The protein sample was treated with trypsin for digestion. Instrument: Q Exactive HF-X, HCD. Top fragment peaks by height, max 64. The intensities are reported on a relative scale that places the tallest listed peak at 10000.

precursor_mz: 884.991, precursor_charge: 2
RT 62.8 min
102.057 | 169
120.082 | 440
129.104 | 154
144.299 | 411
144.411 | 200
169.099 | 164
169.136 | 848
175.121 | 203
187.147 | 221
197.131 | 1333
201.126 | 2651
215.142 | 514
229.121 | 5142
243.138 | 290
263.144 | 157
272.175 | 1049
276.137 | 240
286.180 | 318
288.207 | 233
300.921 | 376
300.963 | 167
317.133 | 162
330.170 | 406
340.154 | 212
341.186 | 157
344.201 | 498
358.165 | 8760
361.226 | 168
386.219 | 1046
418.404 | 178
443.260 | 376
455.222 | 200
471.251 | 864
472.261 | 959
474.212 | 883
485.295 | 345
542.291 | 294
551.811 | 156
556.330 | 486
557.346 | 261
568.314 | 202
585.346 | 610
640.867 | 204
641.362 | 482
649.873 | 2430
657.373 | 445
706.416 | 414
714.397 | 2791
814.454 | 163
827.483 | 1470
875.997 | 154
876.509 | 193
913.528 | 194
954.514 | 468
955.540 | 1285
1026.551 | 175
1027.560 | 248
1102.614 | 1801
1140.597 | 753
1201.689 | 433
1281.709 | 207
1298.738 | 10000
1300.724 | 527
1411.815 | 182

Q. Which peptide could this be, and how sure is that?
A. DLEIPVFQLGTAVNPR, probable

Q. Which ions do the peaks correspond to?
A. 102.057 -> immonium E, 120.082 -> immonium F, 169.136 -> PV-CO internal, 175.121 -> y1, 197.131 -> PV internal, 201.126 -> a2, 215.142 -> LE-CO internal, 229.121 -> b2, 243.138 -> LE internal, 272.175 -> y2, 276.137 -> FQ internal, 330.170 -> a3, 340.154 -> b3-H2O, 344.201 -> PVF internal, 358.165 -> b3, 386.219 -> y3, 471.251 -> b4, 472.261 -> PVFQ internal, 551.811 -> y10²⁺, 556.330 -> y5, 585.346 -> PVFQL internal, 640.867 -> y12-H2O²⁺, 641.362 -> y12-NH3²⁺, 649.873 -> y12²⁺, 657.373 -> y6, 706.416 -> y13²⁺, 714.397 -> y7, 827.483 -> y8, 875.997 -> precursor-H2O²⁺, 955.540 -> y9, 1102.614 -> y10, 1201.689 -> y11, 1281.709 -> y12-NH3, 1298.738 -> y12, 1411.815 -> y13

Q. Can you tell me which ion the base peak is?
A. The peak at m/z 1298.738 comes from y12, that is, the last 12 residues (PVFQLGTAVNPR), charge 1+.